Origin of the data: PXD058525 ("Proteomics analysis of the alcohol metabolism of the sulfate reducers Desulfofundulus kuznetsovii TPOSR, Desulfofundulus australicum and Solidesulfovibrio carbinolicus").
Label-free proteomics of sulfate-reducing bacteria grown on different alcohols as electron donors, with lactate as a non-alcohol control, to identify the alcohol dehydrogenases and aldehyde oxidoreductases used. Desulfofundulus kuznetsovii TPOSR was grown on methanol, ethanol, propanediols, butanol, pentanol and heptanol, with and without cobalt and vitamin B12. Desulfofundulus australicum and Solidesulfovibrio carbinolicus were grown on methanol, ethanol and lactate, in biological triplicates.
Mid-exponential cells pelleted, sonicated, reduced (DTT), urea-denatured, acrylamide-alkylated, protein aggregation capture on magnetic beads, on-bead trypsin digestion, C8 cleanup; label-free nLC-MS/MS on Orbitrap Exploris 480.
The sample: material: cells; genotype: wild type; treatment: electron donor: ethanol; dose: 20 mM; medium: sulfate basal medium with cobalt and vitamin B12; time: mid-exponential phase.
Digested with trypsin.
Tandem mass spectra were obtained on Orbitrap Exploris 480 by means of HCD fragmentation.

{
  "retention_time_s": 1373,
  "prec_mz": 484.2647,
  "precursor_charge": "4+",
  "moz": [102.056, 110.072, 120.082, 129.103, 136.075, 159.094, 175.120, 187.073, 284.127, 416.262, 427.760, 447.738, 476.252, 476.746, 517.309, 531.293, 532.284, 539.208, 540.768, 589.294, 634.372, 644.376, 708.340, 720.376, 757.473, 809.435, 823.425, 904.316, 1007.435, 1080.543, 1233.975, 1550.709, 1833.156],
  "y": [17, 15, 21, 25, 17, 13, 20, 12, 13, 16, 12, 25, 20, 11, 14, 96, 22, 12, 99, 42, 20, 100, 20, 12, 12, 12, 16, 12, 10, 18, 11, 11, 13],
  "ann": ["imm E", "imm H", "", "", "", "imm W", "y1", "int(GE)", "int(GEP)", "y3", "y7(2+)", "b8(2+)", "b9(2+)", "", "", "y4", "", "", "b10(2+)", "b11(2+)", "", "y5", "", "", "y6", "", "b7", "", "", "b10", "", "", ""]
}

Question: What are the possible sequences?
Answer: WKHAQTAAGEPLLDQLR
How sure: 0.99